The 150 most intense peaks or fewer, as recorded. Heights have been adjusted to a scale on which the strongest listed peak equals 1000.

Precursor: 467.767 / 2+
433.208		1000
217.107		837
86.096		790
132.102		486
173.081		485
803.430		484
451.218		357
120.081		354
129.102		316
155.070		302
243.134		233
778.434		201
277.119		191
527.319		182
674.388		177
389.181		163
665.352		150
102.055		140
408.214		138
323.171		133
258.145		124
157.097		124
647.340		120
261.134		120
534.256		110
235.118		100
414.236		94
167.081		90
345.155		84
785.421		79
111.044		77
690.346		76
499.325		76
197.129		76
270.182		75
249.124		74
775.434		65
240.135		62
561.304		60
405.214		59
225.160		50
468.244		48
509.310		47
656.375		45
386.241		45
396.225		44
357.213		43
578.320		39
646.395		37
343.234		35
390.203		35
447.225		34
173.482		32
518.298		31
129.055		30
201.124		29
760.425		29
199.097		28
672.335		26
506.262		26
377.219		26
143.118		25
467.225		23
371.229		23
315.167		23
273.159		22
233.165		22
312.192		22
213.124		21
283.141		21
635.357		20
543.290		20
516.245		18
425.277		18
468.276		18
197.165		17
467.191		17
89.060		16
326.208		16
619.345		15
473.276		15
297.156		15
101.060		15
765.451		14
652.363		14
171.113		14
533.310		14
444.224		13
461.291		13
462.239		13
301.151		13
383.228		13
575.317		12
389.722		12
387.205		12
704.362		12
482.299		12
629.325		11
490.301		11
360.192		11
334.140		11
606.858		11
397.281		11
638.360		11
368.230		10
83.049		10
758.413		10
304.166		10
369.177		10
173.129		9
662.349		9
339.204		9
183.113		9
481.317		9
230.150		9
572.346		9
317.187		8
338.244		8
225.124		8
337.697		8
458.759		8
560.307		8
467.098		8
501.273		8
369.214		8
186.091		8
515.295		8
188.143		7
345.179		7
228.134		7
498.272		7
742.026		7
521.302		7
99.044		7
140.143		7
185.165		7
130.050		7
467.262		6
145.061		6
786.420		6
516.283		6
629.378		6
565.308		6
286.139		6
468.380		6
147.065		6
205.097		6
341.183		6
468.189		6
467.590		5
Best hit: GVISGLFEL [confident]
Chemical formula: C44H71N9O13
Source protein: Protein virilizer homolog (VIRMA, Q69YN4)
Precursor neutral mass: 933.519 Da
Order not fixed by the main ion series: G1-V2
Matched peaks:
- imm. L/I, 86.096
- imm. E, 102.055
- imm. F, 120.081
- a2, 129.102
- y1, 132.102
- internal GL-CO, 143.118
- internal SG, 145.061
- b2, 157.097
- internal GL, 171.113
- internal IS-CO, 173.129
- internal IS-H2O, 183.113
- internal IS, 201.124
- internal ISG-H2O, 240.135
- y2-H2O, 243.134
- internal FE-CO, 249.124
- internal ISG, 258.145
- b3, 270.182
- internal FE, 277.119
- b4-H2O, 339.204
- b4, 357.213
- internal ISGL, 371.229
- a5, 386.241
- y3-H2O, 390.203
- b5-H2O, 396.225
- internal SGLF, 405.214
- y3, 408.214
- b5, 414.236
- internal GLFE, 447.225
- prec-H2O++, 458.759
- a6, 499.325
- b6-H2O, 509.310
- y4, 521.302
- b6, 527.319
- y5-H2O, 560.307
- y5, 578.320
- a7, 646.395
- y6-H2O, 647.340
- b7-H2O, 656.375
- y6, 665.352
- b7, 674.388
- y7-H2O, 760.425
- a8, 775.434
- y7, 778.434
- b8-H2O, 785.421
- b8-H2O isotope, 786.420
- b8, 803.430

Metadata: Biological source: Homo sapiens. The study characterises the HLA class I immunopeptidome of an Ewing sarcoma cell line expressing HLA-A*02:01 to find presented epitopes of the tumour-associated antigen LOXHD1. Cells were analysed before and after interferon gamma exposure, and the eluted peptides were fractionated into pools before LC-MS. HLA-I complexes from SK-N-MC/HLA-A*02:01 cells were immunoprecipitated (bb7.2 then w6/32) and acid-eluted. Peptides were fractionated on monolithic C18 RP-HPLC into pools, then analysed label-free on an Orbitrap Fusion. Sample details: run type: fraction series; strain: SK-N-MC expressing HLA-A*02:01; material: cells; health: Ewing sarcoma; treatment: untreated; extract: HLA class I peptides (bb7.2 immunoprecipitation); fraction: 6. No digest: the peptides were measured without adding a protease. Which instrument? Orbitrap Fusion.